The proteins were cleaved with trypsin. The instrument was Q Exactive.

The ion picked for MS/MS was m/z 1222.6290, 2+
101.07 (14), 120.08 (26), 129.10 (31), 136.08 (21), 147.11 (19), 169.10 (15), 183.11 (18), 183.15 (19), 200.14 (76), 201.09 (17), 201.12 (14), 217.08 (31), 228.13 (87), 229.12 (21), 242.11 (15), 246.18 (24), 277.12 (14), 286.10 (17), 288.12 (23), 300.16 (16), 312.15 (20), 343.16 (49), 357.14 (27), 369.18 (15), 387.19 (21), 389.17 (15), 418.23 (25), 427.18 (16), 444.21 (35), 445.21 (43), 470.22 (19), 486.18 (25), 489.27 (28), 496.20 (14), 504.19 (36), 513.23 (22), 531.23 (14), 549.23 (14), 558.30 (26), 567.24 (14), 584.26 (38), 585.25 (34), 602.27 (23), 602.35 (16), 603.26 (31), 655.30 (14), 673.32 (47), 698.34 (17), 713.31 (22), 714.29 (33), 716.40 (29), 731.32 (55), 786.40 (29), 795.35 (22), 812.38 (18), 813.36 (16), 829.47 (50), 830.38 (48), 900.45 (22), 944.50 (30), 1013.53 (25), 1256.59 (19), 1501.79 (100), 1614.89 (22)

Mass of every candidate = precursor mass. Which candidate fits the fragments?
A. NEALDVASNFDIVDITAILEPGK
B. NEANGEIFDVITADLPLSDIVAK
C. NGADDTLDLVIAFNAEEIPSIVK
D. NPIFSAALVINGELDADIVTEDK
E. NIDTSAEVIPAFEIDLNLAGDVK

E = NIDTSAEVIPAFEIDLNLAGDVK. Ion types: b and y; matched: 1 for A, 1 for B, 2 for C, 1 for D and 17 for E.

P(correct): 99%
Peak labels:
mz,ion
147.11,y1+
246.18,y2+
418.23,y4+
489.27,y5+
602.35,y6+
716.40,y7+
829.47,y8+
944.50,y9+
1501.79,y14+
1614.89,y15+
228.13,b2+
343.16,b3+
444.21,b4+
531.23,b5+
602.27,b6+
731.32,b7+
830.38,b8+
129.10,y1-H2O+
427.18,b4-NH3+
513.23,b5-H2O+
584.26,b6-H2O+
585.25,b6-NH3+
713.31,b7-H2O+
714.29,b7-NH3+
812.38,b8-H2O+
813.36,b8-NH3+
200.14,a2+
169.10,internal PA
201.09,internal AE
201.12,internal ID-CO
217.08,internal DT
229.12,internal ID
277.12,internal FE
288.12,internal SAE
300.16,internal AEV
387.19,internal SAEV
389.17,internal TSAE
445.21,internal PAFE
673.32,internal PAFEID
120.08,F immonium